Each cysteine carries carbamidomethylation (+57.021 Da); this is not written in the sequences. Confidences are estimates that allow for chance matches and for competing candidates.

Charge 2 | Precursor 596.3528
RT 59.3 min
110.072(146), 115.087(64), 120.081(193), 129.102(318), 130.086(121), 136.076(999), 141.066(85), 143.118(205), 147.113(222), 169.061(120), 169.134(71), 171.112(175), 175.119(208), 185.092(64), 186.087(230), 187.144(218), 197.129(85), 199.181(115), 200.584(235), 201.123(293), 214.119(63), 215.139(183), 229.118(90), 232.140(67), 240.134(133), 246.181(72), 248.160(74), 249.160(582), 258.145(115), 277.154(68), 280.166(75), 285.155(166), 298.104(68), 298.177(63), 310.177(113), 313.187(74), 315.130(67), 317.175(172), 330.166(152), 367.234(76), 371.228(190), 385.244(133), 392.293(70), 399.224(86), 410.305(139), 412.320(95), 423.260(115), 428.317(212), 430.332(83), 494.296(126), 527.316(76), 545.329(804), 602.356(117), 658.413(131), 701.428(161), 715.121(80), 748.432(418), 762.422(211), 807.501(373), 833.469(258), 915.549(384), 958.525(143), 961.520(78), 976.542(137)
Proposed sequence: YLGSLIPSITK
Chance of being right: 99%
Next best: nothing close
Molecular formula: C56H94N12O16
Calculated monoisotopic mass: 1190.6911 Da
Precursor mass error: -0.0 ppm
Protein match: Aminopeptidase (LOC551518, A0A7M7L4N0)
Observed mass: 1190.691 Da
Order not shown by the fragments: Y1-L2, G3-L5, P7-I9
Peak annotations: y1-H2O = 129.102, y1-NH3 = 130.086, immonium Y = 136.076, y1 = 147.113, internal LGS-H2O = 240.134, y2 = 248.160, a2 = 249.160, internal LGS = 258.145, b2 = 277.154, internal IPS-H2O = 280.166, internal IPS = 298.177, internal LGSL = 371.228, internal PSIT = 399.224, y5-H2O = 527.316, y5 = 545.329, y6 = 658.413, y9 = 915.549

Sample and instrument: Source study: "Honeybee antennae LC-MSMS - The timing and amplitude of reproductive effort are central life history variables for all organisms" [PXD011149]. Species sampled: Apis mellifera. The digesting enzyme was trypsin. Acquisition was done on Q Exactive.